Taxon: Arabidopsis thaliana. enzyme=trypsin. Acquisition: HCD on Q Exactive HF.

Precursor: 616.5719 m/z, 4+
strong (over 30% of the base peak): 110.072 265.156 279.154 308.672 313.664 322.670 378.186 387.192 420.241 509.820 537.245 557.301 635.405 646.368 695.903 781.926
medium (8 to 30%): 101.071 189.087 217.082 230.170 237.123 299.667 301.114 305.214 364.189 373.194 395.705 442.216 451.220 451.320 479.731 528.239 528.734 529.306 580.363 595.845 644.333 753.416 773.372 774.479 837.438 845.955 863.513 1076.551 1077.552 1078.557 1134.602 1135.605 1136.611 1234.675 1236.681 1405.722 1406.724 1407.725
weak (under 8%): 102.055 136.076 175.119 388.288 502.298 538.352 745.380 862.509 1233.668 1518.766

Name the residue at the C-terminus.
The residue is lysine (K).

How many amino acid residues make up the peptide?
It has 17 residues.

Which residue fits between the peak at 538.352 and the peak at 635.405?
It works out to 97.053, which fits proline (P) (residue mass 97.053).

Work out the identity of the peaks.
420.241: b1+ | 279.154: b2++ | 110.072: imm(H) | 646.368: y9++ | 313.664: b3-H2O++ | 322.670: b3++ | 537.245: b7++ | 781.926: y12++ | 557.301: b2+ | 387.192: b4++ | 635.405: y3+ | 378.186: b4-H2O++ | 509.820: y6++ | 695.903: y10++ | 451.320: y1+ | 595.845: y8++ | 451.220: b5++ | 773.372: b4+ | 528.734: b7-NH3++ | 529.306: a2+ | 845.955: y13++ | 644.333: b3+ | 101.071: imm(Q) | 528.239: b7-H2O++ | 753.416: y11++ | 479.731: b6++ | 837.438: y13-NH3++ | 305.214: whole tag | 217.082: internal SE | 774.479: y4-NH3+ | 442.216: b5-H2O++ | 189.087: internal SE-CO | 301.114: internal QGD | 745.380: a4+ | 102.055: imm(E) | 538.352: y2+

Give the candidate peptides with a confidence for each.
[TMTpro]-DHSEQGDVTGDNIRPSK[TMTpro] 99%

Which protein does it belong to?
Uncharacterized protein At3g17160 (At3g17160, Q84W99), residues 148 to 164; number of other genes with the same peptide: 1.